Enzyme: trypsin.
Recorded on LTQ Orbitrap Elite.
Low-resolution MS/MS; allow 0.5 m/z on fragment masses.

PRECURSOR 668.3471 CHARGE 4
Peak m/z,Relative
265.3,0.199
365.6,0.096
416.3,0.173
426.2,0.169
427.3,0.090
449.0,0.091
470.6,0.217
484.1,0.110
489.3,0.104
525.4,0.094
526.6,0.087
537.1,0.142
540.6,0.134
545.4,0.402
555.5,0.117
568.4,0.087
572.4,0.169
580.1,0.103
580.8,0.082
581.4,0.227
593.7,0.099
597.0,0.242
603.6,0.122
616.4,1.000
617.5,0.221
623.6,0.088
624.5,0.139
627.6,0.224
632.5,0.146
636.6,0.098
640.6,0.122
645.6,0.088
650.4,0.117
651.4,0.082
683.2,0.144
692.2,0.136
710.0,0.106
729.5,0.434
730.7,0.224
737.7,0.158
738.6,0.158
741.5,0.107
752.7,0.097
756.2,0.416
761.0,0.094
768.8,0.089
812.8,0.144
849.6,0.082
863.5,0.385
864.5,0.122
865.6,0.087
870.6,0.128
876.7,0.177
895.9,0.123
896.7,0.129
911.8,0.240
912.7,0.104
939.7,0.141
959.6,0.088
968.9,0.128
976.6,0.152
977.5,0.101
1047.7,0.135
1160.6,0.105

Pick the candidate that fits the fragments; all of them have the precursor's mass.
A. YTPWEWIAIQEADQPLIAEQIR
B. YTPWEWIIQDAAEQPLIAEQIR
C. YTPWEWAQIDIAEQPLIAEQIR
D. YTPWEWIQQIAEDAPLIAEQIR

The answer is A, YTPWEWIAIQEADQPLIAEQIR. Per candidate, the matched b and y ions number 16 for A, 10 for B, 9 for C and 11 for D.

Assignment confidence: very high
Assigned peaks: 265.3 = b2 | 416.3 = y3 | 470.6 = y8++ | 545.4 = y4 | 616.4 = y5 | 617.5 = y5 iso1 | 627.6 = y11++ | 692.2 = y12++ | 729.5 = y6 | 730.7 = y6 iso1 | 756.2 = y13++ | 812.8 = y14++ | 863.5 = b6 | 864.5 = b6 iso1 | 939.7 = y8 | 976.6 = b7 | 977.5 = b7 iso1 | 1047.7 = b8 | 1160.6 = b9